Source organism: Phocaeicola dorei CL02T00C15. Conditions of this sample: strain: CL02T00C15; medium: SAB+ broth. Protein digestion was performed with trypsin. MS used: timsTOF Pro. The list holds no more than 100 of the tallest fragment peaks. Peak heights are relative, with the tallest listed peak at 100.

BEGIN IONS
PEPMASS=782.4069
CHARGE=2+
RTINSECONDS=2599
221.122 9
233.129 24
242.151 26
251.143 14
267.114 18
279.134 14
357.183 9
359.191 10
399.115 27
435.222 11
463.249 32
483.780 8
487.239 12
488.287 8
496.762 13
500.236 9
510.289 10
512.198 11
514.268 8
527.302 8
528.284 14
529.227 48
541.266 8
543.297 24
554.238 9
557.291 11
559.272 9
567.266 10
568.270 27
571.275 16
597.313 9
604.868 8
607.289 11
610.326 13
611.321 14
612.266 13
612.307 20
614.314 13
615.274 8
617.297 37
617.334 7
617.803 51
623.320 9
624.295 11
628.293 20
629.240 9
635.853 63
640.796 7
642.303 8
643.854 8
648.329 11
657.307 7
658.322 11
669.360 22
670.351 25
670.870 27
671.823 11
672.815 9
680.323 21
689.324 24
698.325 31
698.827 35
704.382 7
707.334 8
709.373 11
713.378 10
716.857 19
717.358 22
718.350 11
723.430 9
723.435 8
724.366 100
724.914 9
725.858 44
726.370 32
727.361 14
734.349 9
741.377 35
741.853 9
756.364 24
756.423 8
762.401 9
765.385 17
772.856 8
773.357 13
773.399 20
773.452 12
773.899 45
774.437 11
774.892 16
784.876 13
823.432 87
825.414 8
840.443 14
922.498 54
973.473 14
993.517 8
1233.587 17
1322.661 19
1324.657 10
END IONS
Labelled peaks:
m/z 463.249: y4
m/z 610.326: y5 +F
m/z 724.366: y6 +N
m/z 823.432: y7 +V
m/z 922.498: y8 +V
m/z 1322.661: y12
m/z 725.858: y13 2+ +Q
m/z 242.151: b2 +LQ
m/z 529.227: b5 +GDD
m/z 642.303: b6 +L
m/z 741.377: b7 +V
m/z 840.443: b8 +V
m/z 359.191: y3-NH3
m/z 707.334: y6-NH3
m/z 716.857: y13-H2O 2+
m/z 717.358: y13-NH3 2+
m/z 512.198: b5-NH3
m/z 624.295: b6-H2O
m/z 614.314: a6
m/z 713.378: a7
m/z 773.399: precursor-H2O 2+
m/z 773.899: precursor-NH3 2+
Sequence: LQGDDLVVNFSQTK
Confidence: high
Lower-ranked matches: n/a
Modified residues: none
Elemental formula: C68H110N18O24
Calculated mass: 1562.7940 Da
Cleavages seen: 8 of 13
Observed mass: 1562.799 Da